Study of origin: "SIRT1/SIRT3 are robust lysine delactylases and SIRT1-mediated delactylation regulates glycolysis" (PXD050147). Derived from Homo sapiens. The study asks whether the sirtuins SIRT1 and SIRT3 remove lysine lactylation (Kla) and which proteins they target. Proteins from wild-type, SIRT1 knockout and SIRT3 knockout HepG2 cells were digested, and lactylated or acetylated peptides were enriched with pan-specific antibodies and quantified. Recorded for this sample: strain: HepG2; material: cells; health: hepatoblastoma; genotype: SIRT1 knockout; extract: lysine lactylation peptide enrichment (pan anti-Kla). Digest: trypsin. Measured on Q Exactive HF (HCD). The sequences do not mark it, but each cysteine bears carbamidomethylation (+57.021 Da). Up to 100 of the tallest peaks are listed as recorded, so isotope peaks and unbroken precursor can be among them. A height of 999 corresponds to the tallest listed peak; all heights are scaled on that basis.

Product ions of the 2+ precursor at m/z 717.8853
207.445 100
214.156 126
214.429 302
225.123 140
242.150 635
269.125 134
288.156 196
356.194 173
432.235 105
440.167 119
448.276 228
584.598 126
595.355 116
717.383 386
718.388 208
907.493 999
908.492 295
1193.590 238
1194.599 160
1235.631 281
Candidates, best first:
1. LQNATPTNFK(lac)TK [40%]
Assigned peaks: 214.156 -> a2; 225.123 -> b2-NH3; 242.150 -> b2; 356.194 -> b3; 448.276 -> y3; 595.355 -> y4; 907.493 -> y7; 908.492 -> y7 isotope